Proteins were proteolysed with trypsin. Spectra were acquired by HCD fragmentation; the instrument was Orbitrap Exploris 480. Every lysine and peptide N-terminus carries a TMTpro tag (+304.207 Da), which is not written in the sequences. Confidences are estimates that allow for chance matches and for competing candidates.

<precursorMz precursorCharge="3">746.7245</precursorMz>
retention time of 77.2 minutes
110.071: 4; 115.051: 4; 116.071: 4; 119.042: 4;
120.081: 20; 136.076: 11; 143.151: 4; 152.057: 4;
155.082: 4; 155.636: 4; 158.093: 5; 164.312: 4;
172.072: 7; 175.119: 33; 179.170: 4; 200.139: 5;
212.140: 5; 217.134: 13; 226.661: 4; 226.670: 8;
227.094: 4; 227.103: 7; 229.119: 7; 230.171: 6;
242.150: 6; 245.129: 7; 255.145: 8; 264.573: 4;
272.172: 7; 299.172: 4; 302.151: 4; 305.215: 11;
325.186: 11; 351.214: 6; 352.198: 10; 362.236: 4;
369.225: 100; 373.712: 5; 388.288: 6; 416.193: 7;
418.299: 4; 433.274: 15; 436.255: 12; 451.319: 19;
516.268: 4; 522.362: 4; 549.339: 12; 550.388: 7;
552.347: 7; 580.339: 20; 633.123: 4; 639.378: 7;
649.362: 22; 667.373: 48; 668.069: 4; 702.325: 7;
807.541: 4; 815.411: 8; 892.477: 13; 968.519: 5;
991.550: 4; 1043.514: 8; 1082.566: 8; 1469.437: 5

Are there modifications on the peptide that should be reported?
Modifications to report: none.

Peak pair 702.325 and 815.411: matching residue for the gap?
The gap amounts to 113.086; the matching residue is leucine or isoleucine (L/I) at residue mass 113.084.

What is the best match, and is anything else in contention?
GAFSPFGNIIDLSMDPPR
Confidence in the match: near certain

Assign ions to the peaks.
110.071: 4 [unknown]; 115.051: 4 [unknown]; 116.071: 4 [unknown]; 119.042: 4 [unknown];
120.081: 20 [F immonium]; 136.076: 11 [unknown]; 143.151: 4 [unknown]; 152.057: 4 [unknown];
155.082: 4 [unknown]; 155.636: 4 [unknown]; 158.093: 5 [y_1-NH3]; 164.312: 4 [unknown];
172.072: 7 [int. GN]; 175.119: 33 [y_1]; 179.170: 4 [unknown]; 200.139: 5 [unknown];
212.140: 5 [unknown]; 217.134: 13 [int. PF-CO]; 226.661: 4 [unknown]; 226.670: 8 [unknown];
227.094: 4 [unknown]; 227.103: 7 [unknown]; 229.119: 7 [int. ID]; 230.171: 6 [unknown];
242.150: 6 [unknown]; 245.129: 7 [int. PF]; 255.145: 8 [y_2-NH3]; 264.573: 4 [unknown];
272.172: 7 [y_2]; 299.172: 4 [unknown]; 302.151: 4 [int. PFG]; 305.215: 11 [cleaved tag];
325.186: 11 [unknown]; 351.214: 6 [y_3-H2O]; 352.198: 10 [y_3-NH3]; 362.236: 4 [b_1];
369.225: 100 [y_3]; 373.712: 5 [unknown]; 388.288: 6 [unknown]; 416.193: 7 [int. PFGN];
418.299: 4 [unknown]; 433.274: 15 [b_2]; 436.255: 12 [unknown]; 451.319: 19 [unknown];
516.268: 4 [unknown]; 522.362: 4 [unknown]; 549.339: 12 [unknown]; 550.388: 7 [unknown];
552.347: 7 [a_3]; 580.339: 20 [b_3]; 633.123: 4 [unknown]; 639.378: 7 [a_4];
649.362: 22 [b_4-H2O]; 667.373: 48 [b_4]; 668.069: 4 [unknown]; 702.325: 7 [y_6];
807.541: 4 [unknown]; 815.411: 8 [y_7]; 892.477: 13 [unknown]; 968.519: 5 [b_7];
991.550: 4 [unknown]; 1043.514: 8 [y_9]; 1082.566: 8 [b_8]; 1469.437: 5 [unknown]

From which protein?
Negative elongation factor E (NELFE, P18615), residues 278 to 295.

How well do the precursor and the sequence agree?
The calculated m/z is 746.7231, so the error is +1.8 ppm.

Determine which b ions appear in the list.
b1, b2, b3, b4, b7 and b8.